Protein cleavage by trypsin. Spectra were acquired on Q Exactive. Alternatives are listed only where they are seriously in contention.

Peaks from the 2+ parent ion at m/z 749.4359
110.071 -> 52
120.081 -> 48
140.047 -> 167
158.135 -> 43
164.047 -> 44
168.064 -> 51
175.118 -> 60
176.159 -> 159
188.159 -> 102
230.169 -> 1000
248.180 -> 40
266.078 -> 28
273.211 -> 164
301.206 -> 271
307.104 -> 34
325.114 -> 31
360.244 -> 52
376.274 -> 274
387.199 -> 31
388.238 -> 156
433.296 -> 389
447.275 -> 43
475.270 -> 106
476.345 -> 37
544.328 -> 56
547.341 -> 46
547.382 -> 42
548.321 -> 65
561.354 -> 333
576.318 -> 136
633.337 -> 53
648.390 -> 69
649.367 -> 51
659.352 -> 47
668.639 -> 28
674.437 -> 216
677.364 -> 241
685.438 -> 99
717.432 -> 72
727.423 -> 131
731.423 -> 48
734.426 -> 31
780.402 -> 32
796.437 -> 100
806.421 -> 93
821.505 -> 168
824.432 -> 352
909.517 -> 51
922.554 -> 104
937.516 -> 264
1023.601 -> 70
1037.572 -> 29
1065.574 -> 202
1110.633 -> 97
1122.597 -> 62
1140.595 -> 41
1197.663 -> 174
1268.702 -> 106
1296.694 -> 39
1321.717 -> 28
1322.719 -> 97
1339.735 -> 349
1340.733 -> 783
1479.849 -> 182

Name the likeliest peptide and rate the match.
(tmt)-ASSTTFIQGK(tmt) - 99%

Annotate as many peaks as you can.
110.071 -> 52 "n/a"
120.081 -> 48 "immonium F"
140.047 -> 167 "n/a"
158.135 -> 43 "n/a"
164.047 -> 44 "n/a"
168.064 -> 51 "n/a"
175.118 -> 60 "n/a"
176.159 -> 159 "n/a"
188.159 -> 102 "n/a"
230.169 -> 1000 "intact tag"
248.180 -> 40 "n/a"
266.078 -> 28 "n/a"
273.211 -> 164 "a1"
301.206 -> 271 "b1"
307.104 -> 34 "n/a"
325.114 -> 31 "n/a"
360.244 -> 52 "a2"
376.274 -> 274 "y1"
387.199 -> 31 "n/a"
388.238 -> 156 "b2"
433.296 -> 389 "y2"
447.275 -> 43 "a3"
475.270 -> 106 "b3"
476.345 -> 37 "n/a"
544.328 -> 56 "y3-NH3"
547.341 -> 46 "n/a"
547.382 -> 42 "n/a"
548.321 -> 65 "a4"
561.354 -> 333 "y3"
576.318 -> 136 "b4"
633.337 -> 53 "n/a"
648.390 -> 69 "n/a"
649.367 -> 51 "a5"
659.352 -> 47 "b5-H2O"
668.639 -> 28 "n/a"
674.437 -> 216 "y4"
677.364 -> 241 "b5"
685.438 -> 99 "n/a"
717.432 -> 72 "n/a"
727.423 -> 131 "n/a"
731.423 -> 48 "n/a"
734.426 -> 31 "n/a"
780.402 -> 32 "n/a"
796.437 -> 100 "a6"
806.421 -> 93 "b6-H2O"
821.505 -> 168 "y5"
824.432 -> 352 "b6"
909.517 -> 51 "a7"
922.554 -> 104 "y6"
937.516 -> 264 "b7"
1023.601 -> 70 "y7"
1037.572 -> 29 "n/a"
1065.574 -> 202 "b8"
1110.633 -> 97 "y8"
1122.597 -> 62 "b9"
1140.595 -> 41 "n/a"
1197.663 -> 174 "y9"
1268.702 -> 106 "n/a"
1296.694 -> 39 "n/a"
1321.717 -> 28 "n/a"
1322.719 -> 97 "n/a"
1339.735 -> 349 "n/a"
1340.733 -> 783 "n/a"
1479.849 -> 182 "n/a"

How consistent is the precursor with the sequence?
Theoretical m/z = 749.4375, thus error = -2.1 ppm.

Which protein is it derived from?
Diacylglycerol kinase (NEMVEDRAFT_v1g244480, A7SDC5), residues 480 to 489.

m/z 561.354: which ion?
The ion at m/z 561.354 is y3, corresponding to the last 3 residues (QGK), charge 1+.

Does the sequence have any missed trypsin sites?
No.